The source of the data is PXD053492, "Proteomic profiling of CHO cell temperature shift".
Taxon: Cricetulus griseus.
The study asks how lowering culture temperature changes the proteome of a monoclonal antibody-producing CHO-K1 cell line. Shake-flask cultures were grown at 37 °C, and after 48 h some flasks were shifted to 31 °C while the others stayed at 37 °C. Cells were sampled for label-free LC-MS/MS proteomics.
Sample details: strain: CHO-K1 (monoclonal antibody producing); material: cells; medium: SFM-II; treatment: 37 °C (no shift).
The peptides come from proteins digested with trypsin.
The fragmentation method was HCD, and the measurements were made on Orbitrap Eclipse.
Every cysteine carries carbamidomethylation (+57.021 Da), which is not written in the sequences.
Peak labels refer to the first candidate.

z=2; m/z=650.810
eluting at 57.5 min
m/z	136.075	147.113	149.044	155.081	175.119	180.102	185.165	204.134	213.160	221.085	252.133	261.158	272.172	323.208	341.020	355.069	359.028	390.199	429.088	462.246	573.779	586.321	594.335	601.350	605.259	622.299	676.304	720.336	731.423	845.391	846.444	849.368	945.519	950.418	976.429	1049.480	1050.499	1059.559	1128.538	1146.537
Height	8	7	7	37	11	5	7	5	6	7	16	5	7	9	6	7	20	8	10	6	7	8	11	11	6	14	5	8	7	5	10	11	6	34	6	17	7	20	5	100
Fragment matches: 175.12: y1 +R, 462.25: y3 +WT, 720.34: y5 +EE, 849.37: y6 +E, 950.42: y7 +T, 1049.48: y8 +V, 1146.54: y9 +P, 573.78: y9²⁺, 622.30: y10²⁺ +P, 155.08: b2 +GP, 252.13: b3 +P, 1128.54: y9-H2O
Likeliest peptide: GPPVTEEEWTR
Posterior probability: 0.99
Close rivals: none
Molecular formula: C57H85N15O20; Bonds covered: 8 of 10; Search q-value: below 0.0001; Measured neutral mass: 1299.605 Da